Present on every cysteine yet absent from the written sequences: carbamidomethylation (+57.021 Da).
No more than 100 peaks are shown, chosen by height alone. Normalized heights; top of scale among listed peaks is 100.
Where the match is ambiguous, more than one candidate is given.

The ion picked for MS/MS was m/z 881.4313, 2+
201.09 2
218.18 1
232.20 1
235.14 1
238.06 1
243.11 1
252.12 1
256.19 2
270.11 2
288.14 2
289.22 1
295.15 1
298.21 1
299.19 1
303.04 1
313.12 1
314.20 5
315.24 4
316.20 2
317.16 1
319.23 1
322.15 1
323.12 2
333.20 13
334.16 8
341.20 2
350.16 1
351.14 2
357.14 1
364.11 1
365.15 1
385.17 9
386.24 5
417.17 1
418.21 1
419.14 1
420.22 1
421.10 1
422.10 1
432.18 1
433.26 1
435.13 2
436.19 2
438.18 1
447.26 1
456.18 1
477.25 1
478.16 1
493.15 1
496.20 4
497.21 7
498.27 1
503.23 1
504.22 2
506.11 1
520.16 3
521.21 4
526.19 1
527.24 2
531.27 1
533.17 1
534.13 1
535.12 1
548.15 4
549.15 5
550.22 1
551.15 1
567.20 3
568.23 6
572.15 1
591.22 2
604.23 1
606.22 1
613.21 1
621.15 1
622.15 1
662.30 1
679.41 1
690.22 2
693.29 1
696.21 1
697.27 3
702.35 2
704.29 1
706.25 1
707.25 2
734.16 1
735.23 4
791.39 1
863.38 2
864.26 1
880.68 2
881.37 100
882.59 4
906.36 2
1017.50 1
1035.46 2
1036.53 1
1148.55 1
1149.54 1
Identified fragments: b3-H2O 270.11, y14^2+ 702.35, b4-H2O 341.20, y10 1035.46, b3 288.14, y6 591.22, b2 201.09, y9 906.36, b6 527.24, y8 791.39, y11 1148.55, y5 534.13, y3 319.23, b5 456.18, y7 704.29, y10 13C 1036.53, b5-H2O 438.18, y4 447.26, y10-H2O 1017.50, y2 218.18, y11 13C 1149.54
Rank 1: EASAPASLEDSLGSQTAK (90%)
Formula: C72H120N20O31 | Mass error: +3.0 ppm | Matched intensity: 10% | Cleavages seen: 15 of 17 | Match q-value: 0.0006 | Source protein: Stage II sporulation protein B (spoIIB, P37575) | Residues: 137-154 | Order not shown by the fragments: E1-A2, A17-K18

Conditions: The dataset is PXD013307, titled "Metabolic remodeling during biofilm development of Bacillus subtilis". Species sampled: Bacillus subtilis subsp. subtilis NCIB 3610 = ATCC 6051 = DSM 10. Experimental condition: strain: NCIB 3610; material: pellicle biofilm cells; time: 32 h. Protease for the digest: trypsin. Fragmentation was carried out by HCD. Low-resolution MS/MS; allow 0.5 m/z on fragment masses.